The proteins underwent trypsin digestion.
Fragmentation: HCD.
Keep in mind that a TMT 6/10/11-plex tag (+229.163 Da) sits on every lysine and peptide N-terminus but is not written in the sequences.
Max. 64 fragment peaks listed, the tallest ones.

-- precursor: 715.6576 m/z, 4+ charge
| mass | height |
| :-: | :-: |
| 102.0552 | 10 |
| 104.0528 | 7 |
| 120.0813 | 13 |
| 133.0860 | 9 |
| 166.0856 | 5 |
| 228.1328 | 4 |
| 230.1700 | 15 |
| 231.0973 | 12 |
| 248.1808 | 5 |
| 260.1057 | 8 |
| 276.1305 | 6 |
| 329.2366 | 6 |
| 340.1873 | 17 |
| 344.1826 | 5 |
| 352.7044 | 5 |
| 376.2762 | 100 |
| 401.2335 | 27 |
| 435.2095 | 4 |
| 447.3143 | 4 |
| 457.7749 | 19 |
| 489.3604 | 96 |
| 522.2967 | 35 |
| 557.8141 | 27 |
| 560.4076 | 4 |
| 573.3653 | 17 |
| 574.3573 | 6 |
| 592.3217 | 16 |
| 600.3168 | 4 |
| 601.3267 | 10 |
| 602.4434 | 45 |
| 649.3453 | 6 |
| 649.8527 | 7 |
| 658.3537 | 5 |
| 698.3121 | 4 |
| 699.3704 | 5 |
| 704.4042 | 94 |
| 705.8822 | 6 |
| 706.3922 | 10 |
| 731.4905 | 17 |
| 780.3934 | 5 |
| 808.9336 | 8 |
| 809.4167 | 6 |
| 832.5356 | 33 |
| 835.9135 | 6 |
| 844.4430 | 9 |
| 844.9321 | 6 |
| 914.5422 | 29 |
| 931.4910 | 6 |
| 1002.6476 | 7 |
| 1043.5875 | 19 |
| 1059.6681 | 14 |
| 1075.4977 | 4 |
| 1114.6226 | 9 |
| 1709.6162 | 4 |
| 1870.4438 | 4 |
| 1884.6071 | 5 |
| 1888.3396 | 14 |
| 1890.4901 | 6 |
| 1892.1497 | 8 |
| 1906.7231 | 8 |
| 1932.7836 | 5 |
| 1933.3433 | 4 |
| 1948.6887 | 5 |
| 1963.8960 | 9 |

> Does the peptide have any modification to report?
No modifications to list.

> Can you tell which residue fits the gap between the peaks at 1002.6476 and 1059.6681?
Subtraction gives 57.0205, which matches the residue mass of glycine (G) (57.0215).

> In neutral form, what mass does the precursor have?
First m/z − 1.00728, then × 4: 2858.601 Da.

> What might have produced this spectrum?
VIMMPLEASNLMGAIGGITELIK (0.90)

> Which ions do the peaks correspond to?
102.0552 [E immonium], 104.0528 [M immonium], 228.1328 [int. NL], 230.1700 [cleaved tag], 231.0973 [int. TE], 260.1057 [int. MGA], 329.2366 [b1], 340.1873 [int. PLE], 344.1826 [int. ITE], 376.2762 [y1], 489.3604 [y2], 573.3653 [b3], 602.4434 [y3], 704.4042 [b4], 731.4905 [y4], 832.5356 [y5], 914.5422 [b6], 1002.6476 [y7], 1043.5875 [b7], 1059.6681 [y8], 1114.6226 [b8]

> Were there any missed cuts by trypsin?
Count: 0.

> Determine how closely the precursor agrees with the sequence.
The m/z calculates to 715.6595, so the error is -2.7 ppm.

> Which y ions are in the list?
y1, y2, y3, y4, y5, y7 and y8.

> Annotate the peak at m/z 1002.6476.
The peak at m/z 1002.6476 comes from y7, that is, the last 7 residues (GITELIK), charge 1+.